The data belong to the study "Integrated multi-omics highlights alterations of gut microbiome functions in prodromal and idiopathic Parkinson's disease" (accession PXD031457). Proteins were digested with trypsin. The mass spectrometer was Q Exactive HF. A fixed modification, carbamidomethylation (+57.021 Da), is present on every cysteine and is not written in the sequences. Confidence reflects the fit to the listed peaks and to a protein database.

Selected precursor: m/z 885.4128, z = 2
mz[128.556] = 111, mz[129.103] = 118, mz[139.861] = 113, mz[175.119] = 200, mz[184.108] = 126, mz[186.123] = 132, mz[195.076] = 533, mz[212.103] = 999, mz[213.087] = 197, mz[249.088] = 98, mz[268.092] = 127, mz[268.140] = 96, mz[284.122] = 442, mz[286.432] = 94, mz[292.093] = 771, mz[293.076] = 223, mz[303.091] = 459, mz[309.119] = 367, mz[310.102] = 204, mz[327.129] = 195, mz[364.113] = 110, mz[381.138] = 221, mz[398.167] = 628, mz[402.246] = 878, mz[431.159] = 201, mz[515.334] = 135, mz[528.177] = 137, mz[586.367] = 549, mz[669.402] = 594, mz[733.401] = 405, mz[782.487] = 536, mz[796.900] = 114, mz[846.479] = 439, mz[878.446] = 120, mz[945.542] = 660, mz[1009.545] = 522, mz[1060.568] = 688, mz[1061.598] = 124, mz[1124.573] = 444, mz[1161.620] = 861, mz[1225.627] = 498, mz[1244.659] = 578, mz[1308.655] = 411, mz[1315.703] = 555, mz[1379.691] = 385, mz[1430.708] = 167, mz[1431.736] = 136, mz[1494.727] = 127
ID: NPDAM(+15.99)TDYLM(+15.99)AIVGAR, probability 0.99
PTMs: oxidation on M5 and oxidation on M10
Formula: C74H120N20O26S2
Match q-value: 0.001
Order not fixed by the main ion series: N1-P2, V13-A15
Explained peaks:
* 175.12 = y1+
* 184.11 = a2+
* 195.08 = b2-NH3+
* 212.10 = b2+
* 213.09 = internal PD
* 249.09 = internal M(+15.99)T
* 284.12 = internal PDA
* 309.12 = b3-H2O+
* 310.10 = b3-NH3+
* 327.13 = b3+
* 364.11 = internal M(+15.99)TD
* 381.14 = b4-NH3+
* 398.17 = b4+
* 402.25 = y4+
* 431.16 = internal PDAM(+15.99)
* 515.33 = y5+
* 528.18 = b5-NH3+
* 586.37 = y6+
* 669.40 = y7-CH4SO+
* 733.40 = y7+
* 782.49 = y8-CH4SO+
* 846.48 = y8+
* 945.54 = y9-CH4SO+
* 1009.55 = y9+
* 1060.57 = y10-CH4SO+
* 1124.57 = y10+
* 1161.62 = y11-CH4SO+
* 1225.63 = y11+
* 1308.66 = y12-CH4SO+
* 1379.69 = y13-CH4SO+
* 1494.73 = y14-CH4SO+